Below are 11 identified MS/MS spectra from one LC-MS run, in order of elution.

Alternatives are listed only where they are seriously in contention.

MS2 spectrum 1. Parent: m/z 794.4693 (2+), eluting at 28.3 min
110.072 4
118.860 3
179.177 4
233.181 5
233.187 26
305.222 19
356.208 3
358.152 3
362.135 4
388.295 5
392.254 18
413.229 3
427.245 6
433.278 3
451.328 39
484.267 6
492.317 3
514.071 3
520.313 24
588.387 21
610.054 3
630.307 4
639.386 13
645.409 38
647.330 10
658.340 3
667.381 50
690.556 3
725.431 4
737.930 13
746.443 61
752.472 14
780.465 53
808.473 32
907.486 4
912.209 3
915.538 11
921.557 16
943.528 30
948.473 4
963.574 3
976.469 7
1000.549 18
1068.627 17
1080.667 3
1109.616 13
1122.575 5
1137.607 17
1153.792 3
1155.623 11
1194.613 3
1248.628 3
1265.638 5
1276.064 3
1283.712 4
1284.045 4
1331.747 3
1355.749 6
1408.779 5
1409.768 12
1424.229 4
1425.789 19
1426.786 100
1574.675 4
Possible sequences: {"[TMTpro]-SQFLYGHK[TMTpro]": "highly likely, 90%"}
What each peak is: 780.47 [b4], 667.38 [b3], 451.33 [y1], 645.41 [y3], 808.47 [y4], 943.53 [b5], 520.31 [b2], 588.39 [y2], 1000.55 [b6], 392.25 [b1], 1068.63 [y6], 1137.61 [b7], 921.56 [y5], 752.47 [a4], 1109.62 [a7], 639.39 [a3], 915.54 [a5], 110.07 [immonium H], 492.32 [a2]

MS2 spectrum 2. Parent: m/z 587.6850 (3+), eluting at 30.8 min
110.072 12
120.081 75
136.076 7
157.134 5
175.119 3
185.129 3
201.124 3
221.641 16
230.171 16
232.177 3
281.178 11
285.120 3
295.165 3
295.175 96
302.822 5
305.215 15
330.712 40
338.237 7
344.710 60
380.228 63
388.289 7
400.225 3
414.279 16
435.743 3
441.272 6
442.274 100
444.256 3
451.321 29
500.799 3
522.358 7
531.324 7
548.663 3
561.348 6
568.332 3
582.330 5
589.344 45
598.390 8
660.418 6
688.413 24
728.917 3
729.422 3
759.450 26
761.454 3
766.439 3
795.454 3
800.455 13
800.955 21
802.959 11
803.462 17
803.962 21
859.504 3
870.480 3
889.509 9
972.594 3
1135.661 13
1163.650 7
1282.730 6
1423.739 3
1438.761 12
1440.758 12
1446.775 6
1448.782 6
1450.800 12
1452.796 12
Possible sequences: {"[TMTpro]-SRPGNALYFK[TMTpro]": "highly likely, 85%", "another sequence or form": "less likely, 15%"}
What each peak is: 120.08 [immonium F], 451.32 [y1], 305.22 [intact tag], 1135.66 [a8], 598.39 [y2], 1163.65 [b8], 136.08 [immonium Y], 531.32 [b2-NH3], 582.33 [b8++], 761.45 [y3], 400.23 [b5-NH3++], 435.74 [b6-NH3++], 500.80 [b7++], 870.48 [b6-NH3], 444.26 [b6++]

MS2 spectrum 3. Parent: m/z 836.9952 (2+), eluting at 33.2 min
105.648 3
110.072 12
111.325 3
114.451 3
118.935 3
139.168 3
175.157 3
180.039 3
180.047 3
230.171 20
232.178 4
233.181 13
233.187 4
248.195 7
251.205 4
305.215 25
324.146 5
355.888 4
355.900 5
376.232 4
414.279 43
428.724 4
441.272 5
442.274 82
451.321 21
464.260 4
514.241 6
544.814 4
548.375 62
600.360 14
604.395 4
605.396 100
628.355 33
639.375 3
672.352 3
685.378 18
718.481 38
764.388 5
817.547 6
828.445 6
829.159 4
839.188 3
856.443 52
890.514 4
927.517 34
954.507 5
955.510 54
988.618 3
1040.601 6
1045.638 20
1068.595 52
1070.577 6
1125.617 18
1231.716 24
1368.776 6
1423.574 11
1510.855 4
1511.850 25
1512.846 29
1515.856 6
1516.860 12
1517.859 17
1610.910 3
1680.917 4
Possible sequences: {"[TMTpro]-HWGGNVLGPK[TMTpro]": "almost certain, 99%"}
What each peak is: 605.40 [y3], 442.27 [b1], 548.38 [y2], 955.51 [b6], 1068.60 [b7], 856.44 [b5], 414.28 [a1], 718.48 [y4], 927.52 [a6], 628.36 [b2], 305.22 [intact tag], 1231.72 [y9], 451.32 [y1], 1045.64 [y8], 685.38 [b3], 1125.62 [b8], 600.36 [a2], 110.07 [immonium H], 828.45 [a5], 817.55 [y5], 1040.60 [a7], 428.72 [b5++], 988.62 [y7]

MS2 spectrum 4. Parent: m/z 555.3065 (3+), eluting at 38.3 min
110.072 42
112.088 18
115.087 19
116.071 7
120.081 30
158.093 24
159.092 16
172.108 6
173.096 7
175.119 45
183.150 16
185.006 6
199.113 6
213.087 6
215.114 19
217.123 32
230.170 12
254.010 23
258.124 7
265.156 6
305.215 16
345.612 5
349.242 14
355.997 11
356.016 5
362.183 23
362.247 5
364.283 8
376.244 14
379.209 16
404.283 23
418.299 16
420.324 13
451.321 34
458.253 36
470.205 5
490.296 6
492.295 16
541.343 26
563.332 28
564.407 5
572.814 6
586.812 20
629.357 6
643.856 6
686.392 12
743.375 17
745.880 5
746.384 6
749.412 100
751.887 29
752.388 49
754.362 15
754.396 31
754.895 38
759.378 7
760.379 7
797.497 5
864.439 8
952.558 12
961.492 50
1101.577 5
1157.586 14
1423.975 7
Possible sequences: {"[TMTpro]-GQGRPDWAIFGR": "almost certain, 99%"}
What each peak is: 749.41 [y6], 961.49 [y8], 175.12 [y1], 458.25 [b6++], 120.08 [immonium F], 563.33 [y5], 158.09 [y1-NH3], 362.18 [y3-NH3], 586.81 [b8++], 215.11 [y2-NH3], 112.09 [immonium R-NH3], 305.22 [intact tag], 379.21 [y3], 492.30 [y4], 159.09 [immonium W], 1157.59 [y10-NH3], 686.39 [b4-NH3], 864.44 [y7], 258.12 [int. WA], 490.30 [b2], 213.09 [int. PD], 1101.58 [b7], 470.21 [int. PDWA]

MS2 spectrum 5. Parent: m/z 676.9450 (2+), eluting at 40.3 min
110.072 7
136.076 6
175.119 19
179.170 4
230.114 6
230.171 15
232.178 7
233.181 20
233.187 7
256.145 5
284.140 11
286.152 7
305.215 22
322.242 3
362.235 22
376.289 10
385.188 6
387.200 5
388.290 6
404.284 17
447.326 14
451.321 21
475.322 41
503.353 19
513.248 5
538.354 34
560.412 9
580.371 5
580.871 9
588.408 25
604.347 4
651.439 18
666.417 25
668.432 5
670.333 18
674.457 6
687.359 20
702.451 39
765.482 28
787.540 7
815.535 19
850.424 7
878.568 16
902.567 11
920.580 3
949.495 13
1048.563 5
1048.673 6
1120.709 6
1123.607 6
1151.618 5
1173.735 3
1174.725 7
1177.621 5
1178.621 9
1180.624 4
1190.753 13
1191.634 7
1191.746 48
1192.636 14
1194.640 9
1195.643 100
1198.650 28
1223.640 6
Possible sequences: {"[TMTpro]-GLINLSK[TMTpro]": "almost certain, 99%"}
What each peak is: 475.32 [b2], 702.45 [b4], 538.35 [y2], 765.48 [y4], 588.41 [b3], 362.24 [b1], 305.22 [intact tag], 451.32 [y1], 815.54 [b5], 651.44 [y3], 878.57 [y5], 447.33 [a2], 902.57 [b6], 560.41 [a3], 787.54 [a5], 674.46 [a4], 668.43 [p-NH3++]

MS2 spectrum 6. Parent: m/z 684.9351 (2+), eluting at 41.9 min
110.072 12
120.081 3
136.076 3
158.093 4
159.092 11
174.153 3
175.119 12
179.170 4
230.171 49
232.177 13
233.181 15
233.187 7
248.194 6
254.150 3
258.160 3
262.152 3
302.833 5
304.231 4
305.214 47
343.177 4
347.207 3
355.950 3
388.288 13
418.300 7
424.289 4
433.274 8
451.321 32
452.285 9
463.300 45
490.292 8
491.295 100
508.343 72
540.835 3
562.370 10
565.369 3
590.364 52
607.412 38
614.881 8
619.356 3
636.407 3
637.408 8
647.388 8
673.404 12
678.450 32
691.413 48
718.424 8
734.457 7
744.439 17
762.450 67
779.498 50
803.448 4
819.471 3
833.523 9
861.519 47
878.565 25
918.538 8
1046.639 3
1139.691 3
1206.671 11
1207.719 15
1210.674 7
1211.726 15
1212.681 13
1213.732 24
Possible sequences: {"[TMTpro]-WVTAVGK[TMTpro]": "highly likely, 90%"}
What each peak is: 491.30 [b1], 508.34 [y2], 762.45 [b4], 590.36 [b2], 779.50 [y5], 691.41 [b3], 861.52 [b5], 305.21 [intact tag], 463.30 [a1], 607.41 [y3], 678.45 [y4], 451.32 [y1], 878.57 [y6], 744.44 [b4-H2O], 673.40 [b3-H2O], 159.09 [immonium W], 562.37 [a2], 833.52 [a5], 918.54 [b6], 734.46 [a4]

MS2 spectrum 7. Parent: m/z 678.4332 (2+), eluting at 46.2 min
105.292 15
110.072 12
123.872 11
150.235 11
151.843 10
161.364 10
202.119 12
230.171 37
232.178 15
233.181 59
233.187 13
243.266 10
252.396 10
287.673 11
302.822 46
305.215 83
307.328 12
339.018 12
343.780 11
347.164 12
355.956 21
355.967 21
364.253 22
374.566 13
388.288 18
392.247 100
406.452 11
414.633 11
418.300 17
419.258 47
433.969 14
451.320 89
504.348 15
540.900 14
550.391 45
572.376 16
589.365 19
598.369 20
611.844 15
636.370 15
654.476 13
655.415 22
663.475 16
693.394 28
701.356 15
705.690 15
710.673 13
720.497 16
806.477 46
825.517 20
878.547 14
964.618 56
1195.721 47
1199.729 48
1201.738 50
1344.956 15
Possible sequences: {"[TMTpro]-SPFGIVK[TMTpro]": "almost certain, 98%"}
What each peak is: 392.25 [b1], 451.32 [y1], 305.22 [intact tag], 964.62 [y6], 806.48 [b5], 550.39 [y2], 693.39 [b4], 364.25 [a1], 663.48 [y3], 720.50 [y4], 636.37 [b3]

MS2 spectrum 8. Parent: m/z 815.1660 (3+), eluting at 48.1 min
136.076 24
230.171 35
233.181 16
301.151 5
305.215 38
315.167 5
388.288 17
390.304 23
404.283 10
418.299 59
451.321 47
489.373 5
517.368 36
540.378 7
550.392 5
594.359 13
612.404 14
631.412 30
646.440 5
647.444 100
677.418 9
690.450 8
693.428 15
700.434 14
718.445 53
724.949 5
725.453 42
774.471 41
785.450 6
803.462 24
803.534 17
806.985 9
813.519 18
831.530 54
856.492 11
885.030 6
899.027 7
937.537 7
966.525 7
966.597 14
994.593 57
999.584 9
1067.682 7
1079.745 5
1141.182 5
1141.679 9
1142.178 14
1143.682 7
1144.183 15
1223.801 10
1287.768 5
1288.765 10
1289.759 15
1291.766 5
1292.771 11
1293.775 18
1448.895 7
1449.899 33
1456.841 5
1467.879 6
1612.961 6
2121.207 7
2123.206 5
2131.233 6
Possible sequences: {"[TMTpro]-LVNSLYPEGSK[TMTpro]PVK[TMTpro]": "almost certain, 99%"}
What each peak is: 647.44 [y3], 418.30 [b1], 994.59 [b6], 831.53 [b5], 718.45 [b4], 451.32 [y1], 725.45 [y8++], 305.22 [intact tag], 517.37 [b2], 1449.90 [y8], 631.41 [b3], 803.46 [int. PEGSK[TMTpro]], 136.08 [immonium Y], 390.30 [a1], 813.52 [b5-H2O], 803.53 [a5], 966.60 [a6], 700.43 [b4-H2O], 612.40 [y6++], 1223.80 [y6], 806.99 [y9++], 690.45 [a4], 899.03 [b11++], 540.38 [y4++], 1612.96 [y9], 301.15 [int. VNS], 315.17 [int. NSL], 489.37 [a2], 550.39 [y2], 1079.75 [y4]

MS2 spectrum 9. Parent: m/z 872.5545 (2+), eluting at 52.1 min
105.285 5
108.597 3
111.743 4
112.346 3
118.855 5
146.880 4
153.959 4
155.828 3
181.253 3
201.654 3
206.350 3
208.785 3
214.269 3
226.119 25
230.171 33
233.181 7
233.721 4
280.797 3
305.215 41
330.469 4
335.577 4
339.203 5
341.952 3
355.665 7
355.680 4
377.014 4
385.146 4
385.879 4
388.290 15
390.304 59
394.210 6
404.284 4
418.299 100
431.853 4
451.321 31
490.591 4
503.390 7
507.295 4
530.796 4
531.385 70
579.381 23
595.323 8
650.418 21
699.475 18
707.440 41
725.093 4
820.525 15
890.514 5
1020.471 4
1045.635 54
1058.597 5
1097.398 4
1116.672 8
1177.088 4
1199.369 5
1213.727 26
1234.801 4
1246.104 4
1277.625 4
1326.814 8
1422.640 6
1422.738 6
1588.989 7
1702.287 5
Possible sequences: {"[TMTpro]-ILPAPQLGAQK[TMTpro]": "almost certain, 99%"}
What each peak is: 418.30 [b1], 531.39 [b2], 390.30 [a1], 1045.64 [y7], 305.22 [intact tag], 707.44 [y4], 451.32 [y1], 1213.73 [y9], 226.12 [int. PQ], 579.38 [y2], 650.42 [y3], 699.48 [b4], 820.53 [y5], 595.32 [int. PQLGAQ], 1116.67 [y8], 1326.81 [y10], 503.39 [a2], 394.21 [int. PAPQ], 339.20 [int. PQL], 507.30 [int. PAPQL]

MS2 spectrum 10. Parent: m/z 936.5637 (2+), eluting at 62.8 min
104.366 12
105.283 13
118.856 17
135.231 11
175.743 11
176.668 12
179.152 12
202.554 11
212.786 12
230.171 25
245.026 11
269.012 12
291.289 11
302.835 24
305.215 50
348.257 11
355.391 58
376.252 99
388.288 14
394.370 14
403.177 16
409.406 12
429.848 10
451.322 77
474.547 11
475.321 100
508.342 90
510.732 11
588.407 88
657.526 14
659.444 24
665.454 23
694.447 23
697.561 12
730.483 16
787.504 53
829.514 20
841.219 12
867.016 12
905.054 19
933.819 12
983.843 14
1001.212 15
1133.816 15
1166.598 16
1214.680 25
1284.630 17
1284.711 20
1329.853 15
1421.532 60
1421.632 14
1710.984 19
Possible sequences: {"[TMTpro]-AVLAAGLYDSVGK[TMTpro]": "almost certain, 99%"}
What each peak is: 475.32 [b2], 376.25 [b1], 508.34 [y2], 588.41 [b3], 451.32 [y1], 787.50 [b6], 305.22 [intact tag], 659.44 [b4], 694.45 [y4], 1284.71 [y10], 730.48 [b5], 348.26 [a1]

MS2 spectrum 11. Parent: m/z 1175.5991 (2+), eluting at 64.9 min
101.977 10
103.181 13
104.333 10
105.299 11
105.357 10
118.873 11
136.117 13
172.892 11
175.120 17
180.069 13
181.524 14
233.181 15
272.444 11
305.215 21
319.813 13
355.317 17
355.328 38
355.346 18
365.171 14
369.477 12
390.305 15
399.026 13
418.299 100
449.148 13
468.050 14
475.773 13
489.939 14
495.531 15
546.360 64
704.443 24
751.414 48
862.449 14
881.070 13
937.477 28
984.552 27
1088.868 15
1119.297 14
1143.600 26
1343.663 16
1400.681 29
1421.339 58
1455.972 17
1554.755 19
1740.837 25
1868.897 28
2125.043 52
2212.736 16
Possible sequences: {"[TMTpro]-LQWM[Oxidation]AGGTFTGEALQYTR": "highly likely, 90%"}
What each peak is: 418.30 [b1], 546.36 [b2], 751.41 [y6], 1400.68 [y13], 937.48 [y8], 1868.90 [y17-CH4SO], 1143.60 [p-CH4SO++], 1740.84 [y16-CH4SO], 704.44 [a3], 305.22 [intact tag], 1554.76 [y15-CH4SO], 175.12 [y1], 1343.66 [y12], 390.31 [a1], 862.45 [b4-NH3]

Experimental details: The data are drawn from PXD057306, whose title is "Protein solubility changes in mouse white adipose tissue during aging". Source species: Mus musculus. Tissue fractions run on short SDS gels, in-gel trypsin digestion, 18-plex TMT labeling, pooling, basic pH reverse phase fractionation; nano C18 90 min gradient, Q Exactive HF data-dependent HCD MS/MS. Sample details: run type: fraction series; material: white adipose tissue; fraction: basic pH reverse phase fraction 40. The sample was digested using trypsin. Tandem mass spectra were obtained on Q Exactive HF by means of HCD fragmentation.